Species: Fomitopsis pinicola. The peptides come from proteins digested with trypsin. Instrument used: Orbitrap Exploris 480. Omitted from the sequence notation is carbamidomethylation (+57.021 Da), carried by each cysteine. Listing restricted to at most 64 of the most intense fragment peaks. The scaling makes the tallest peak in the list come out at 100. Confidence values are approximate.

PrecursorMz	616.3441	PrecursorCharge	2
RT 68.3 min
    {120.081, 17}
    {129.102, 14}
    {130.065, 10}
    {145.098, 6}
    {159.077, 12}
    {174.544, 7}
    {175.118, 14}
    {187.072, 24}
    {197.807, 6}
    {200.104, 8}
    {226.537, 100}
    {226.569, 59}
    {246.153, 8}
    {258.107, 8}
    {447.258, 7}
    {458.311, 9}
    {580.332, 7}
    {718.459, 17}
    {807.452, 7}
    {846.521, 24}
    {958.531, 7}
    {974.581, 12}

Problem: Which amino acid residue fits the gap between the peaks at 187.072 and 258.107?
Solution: The distance between the peaks is 71.035, which fits the residue mass of alanine (A), 71.037.

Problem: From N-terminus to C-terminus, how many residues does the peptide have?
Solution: 11 residues in total.

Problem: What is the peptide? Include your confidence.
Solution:
#1 DAAQQFILVAR | 99%

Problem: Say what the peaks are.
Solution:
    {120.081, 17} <Imm-F>
    {129.102, 14} <none>
    {130.065, 10} <none>
    {145.098, 6} <none>
    {159.077, 12} <a(2)>
    {174.544, 7} <none>
    {175.118, 14} <y(1)>
    {187.072, 24} <b(2)>
    {197.807, 6} <none>
    {200.104, 8} <none>
    {226.537, 100} <none>
    {226.569, 59} <none>
    {246.153, 8} <y(2)>
    {258.107, 8} <b(3)>
    {447.258, 7} <none>
    {458.311, 9} <y(4)>
    {580.332, 7} <none>
    {718.459, 17} <y(6)>
    {807.452, 7} <none>
    {846.521, 24} <y(7)>
    {958.531, 7} <none>
    {974.581, 12} <y(8)>

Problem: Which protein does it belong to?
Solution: ARM repeat-containing protein (DAEQUDRAFT_671053, A0A165PS79, Daedalea quercina), residues 1025 to 1035; number of other genes with the same peptide: 1.

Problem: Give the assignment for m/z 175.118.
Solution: Ion y(1) is the peak at m/z 175.118: the last residue (R), charge 1+.

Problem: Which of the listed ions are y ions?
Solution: y1, y2, y4, y6, y7 and y8.

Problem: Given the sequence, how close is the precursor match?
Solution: The error is +1.3 ppm relative to the theoretical m/z of 616.3433.